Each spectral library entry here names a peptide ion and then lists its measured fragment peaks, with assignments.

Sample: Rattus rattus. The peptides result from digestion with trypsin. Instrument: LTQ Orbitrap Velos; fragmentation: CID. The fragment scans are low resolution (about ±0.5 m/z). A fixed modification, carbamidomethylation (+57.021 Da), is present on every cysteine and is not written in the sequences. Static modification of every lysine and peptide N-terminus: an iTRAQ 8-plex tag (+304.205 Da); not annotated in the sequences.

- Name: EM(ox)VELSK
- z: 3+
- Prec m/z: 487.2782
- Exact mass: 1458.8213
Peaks
* (201.16, 5)
* (219.22, 5)
* (229.06, 4)
* (243.17, 3)
* (269.75, 8) <y2 2+>
* (291.22, 11) <b2 2+>
* (305.30, 6)
* (317.30, 3)
* (326.52, 15) <y3 2+>
* (340.79, 13) <b3 2+>
* (342.28, 5)
* (372.94, 4)
* (376.13, 5)
* (382.06, 13)
* (391.15, 13) <y4 2+>
* (405.38, 56) <b4 2+>
* (431.85, 21)
* (433.19, 3)
* (434.33, 12) <b1>
* (438.75, 4)
* (440.51, 4)
* (450.53, 6)
* (451.36, 77) <y1>
* (452.39, 14) <y1 13C>
* (459.22, 3)
* (460.16, 2)
* (461.89, 10) <b5 2+>
* (489.28, 3)
* (496.39, 7)
* (502.35, 4)
* (505.36, 42) <b6 2+>
* (520.36, 3) <y2-H2O>
* (537.39, 7)
* (538.33, 100) <y2>
* (539.32, 15) <y2 13C>
* (548.38, 3)
* (562.31, 4)
* (563.32, 3)
* (578.47, 7)
* (580.37, 31)
* (581.29, 40) <b2>
* (582.28, 8) <b2 13C>
* (615.20, 3)
* (618.34, 3)
* (619.44, 3)
* (620.53, 3)
* (621.52, 4)
* (633.43, 10) <y3-H2O>
* (634.45, 3)
* (651.46, 36) <y3>
* (652.45, 7)
* (679.44, 6)
* (680.39, 28) <b3>
* (681.42, 6) <b3 13C>
* (694.40, 4)
* (762.47, 5) <y4-H2O>
* (763.45, 8)
* (780.52, 4) <y4>
* (781.47, 4)
* (809.44, 54) <b4>
* (810.40, 17) <b4 13C>
* (880.61, 3)
* (922.52, 7) <b5>
* (923.48, 3) <b5 13C>
Conf.: high